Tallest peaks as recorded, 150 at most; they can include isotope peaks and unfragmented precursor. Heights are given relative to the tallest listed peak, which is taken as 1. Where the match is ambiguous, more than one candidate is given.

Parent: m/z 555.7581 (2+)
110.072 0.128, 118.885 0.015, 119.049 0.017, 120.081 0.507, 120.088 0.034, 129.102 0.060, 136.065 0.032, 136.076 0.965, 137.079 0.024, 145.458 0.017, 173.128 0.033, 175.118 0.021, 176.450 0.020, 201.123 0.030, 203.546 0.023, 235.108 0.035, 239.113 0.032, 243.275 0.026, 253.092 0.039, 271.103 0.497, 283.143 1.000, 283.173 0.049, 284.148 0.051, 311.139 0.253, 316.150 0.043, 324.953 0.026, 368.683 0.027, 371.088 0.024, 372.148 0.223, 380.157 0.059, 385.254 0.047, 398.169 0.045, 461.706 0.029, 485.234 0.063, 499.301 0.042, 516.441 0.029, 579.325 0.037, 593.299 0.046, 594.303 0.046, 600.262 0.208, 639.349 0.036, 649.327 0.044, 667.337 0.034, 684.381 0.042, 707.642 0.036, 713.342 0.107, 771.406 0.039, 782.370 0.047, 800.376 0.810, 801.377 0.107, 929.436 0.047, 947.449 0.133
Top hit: YFSLDLTHD - confident
Monoisotopic mass: 1109.5029 Da
Error: -1.2 ppm
Share of listed intensity explained: 86%
Bonds covered: 7 of 8
Taxon: Homo sapiens
Observed mass: 1109.502 Da
Order taken from the database: H8-D9
Labelled peaks:
ion	m/z
imm. H	110.072
imm. F	120.081
imm. Y	136.076
imm. Y isotope	137.079
internal SL-CO	173.128
internal SL	201.123
internal FS	235.108
internal TH	239.113
y2-H2O+	253.092
y2+	271.103
a2+	283.143
a2+ isotope	284.148
b2+	311.139
internal SLD	316.150
y3+	372.148
b3-H2O+	380.157
b3+	398.169
y4+	485.234
y5+	600.262
y6+	713.342
y7-H2O+	782.370
y7+	800.376
y7+ isotope	801.377
y8-H2O+	929.436
y8+	947.449

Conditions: In terms of species, the sample is from Homo sapiens. Ions fragmented via HCD.